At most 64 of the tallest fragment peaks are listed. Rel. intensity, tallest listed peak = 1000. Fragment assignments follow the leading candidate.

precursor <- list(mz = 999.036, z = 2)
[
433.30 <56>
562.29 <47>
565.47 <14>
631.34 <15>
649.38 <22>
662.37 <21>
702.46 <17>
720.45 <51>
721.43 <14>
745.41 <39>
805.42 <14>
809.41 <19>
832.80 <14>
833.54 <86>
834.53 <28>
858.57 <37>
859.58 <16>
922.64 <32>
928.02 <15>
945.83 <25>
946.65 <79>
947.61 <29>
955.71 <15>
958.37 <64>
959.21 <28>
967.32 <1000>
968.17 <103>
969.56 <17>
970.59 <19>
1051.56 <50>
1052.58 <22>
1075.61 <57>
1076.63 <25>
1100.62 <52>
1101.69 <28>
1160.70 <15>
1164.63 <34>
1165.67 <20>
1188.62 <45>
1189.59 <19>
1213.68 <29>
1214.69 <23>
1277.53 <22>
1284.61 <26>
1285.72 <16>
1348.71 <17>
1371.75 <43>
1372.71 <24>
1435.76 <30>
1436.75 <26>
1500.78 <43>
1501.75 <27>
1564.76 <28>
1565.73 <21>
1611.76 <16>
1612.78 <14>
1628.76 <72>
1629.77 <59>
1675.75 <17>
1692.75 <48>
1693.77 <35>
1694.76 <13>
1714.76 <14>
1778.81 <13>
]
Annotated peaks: 662.37 y5; 809.41 y6; 922.64 y7; 1051.56 y8; 1164.63 y9; 1435.76 y12; 1564.76 y13; 433.30 b1; 562.29 b2; 649.38 b3; 720.45 b4; 833.54 b5; 946.65 b6; 1075.61 b7; 1188.62 b8; 631.34 b3-H2O; 721.43 b4 13C; 834.53 b5 13C; 947.61 b6 13C; 1052.58 y8 13C; 1076.63 b7 13C; 1165.67 y9 13C; 1189.59 b8 13C; 1436.75 y12 13C; 1565.73 y13 13C
Potential peptides:
  (+304.21)-QESALIEIM(+15.99)LC(+57.02)TIR [very high]
Modifications: an iTRAQ 8-plex tag on the N-terminus, oxidation on M9 and carbamidomethylation on C11 | Calculated monoisotopic mass: 1996.0640 Da | Bond coverage: 9 of 13 | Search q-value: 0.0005 | Precursor neutral mass: 1996.057 Da | Order not shown by the fragments: L10-R14

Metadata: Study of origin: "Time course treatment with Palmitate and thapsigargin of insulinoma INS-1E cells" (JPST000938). The biological material was derived from Rattus rattus. Experimental condition: material: INS-1E insulinoma cells; strain: INS-1E. enzyme=trypsin. Instrument: LTQ Orbitrap Velos, CID. Fragment m/z values are accurate only to about 0.5.